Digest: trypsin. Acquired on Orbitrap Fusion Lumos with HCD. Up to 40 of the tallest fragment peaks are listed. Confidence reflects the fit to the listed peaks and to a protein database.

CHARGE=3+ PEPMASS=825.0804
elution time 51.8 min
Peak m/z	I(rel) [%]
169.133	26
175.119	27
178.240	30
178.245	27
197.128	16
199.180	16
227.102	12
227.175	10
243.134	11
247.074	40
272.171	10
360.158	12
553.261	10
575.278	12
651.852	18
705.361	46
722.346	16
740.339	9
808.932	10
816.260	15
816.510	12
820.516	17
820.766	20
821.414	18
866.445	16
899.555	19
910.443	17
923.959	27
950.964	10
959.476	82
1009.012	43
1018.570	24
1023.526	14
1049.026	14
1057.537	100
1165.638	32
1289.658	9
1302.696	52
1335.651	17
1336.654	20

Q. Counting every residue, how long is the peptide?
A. It contains 22 residues.

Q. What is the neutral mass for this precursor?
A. 2472.219 Da, i.e. (m/z − 1.00728) × 3.

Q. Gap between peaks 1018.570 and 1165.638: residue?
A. That is a gap of 147.068, so it matches phenylalanine (F) (residue mass 147.068).

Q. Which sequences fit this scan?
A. MDLPVADDNTVHFNSTLMALIR
Probability correct: 99%

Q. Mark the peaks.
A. 169.133 int(PV-CO), 175.119 y(1), 197.128 int(PV), 199.180 int(LI-CO), 227.175 int(LI), 247.074 b(2), 360.158 b(3), 651.852 y(11)(2+), 705.361 y(19)(3+), 808.932 y(14)(2+), 866.445 y(15)(2+), 923.959 y(16)(2+), 950.964 y(17)-NH3(2+), 959.476 y(17)(2+), 1009.012 y(18)(2+), 1018.570 y(9), 1049.026 y(19)-NH3(2+), 1057.537 y(19)(2+), 1165.638 y(10), 1302.696 y(11)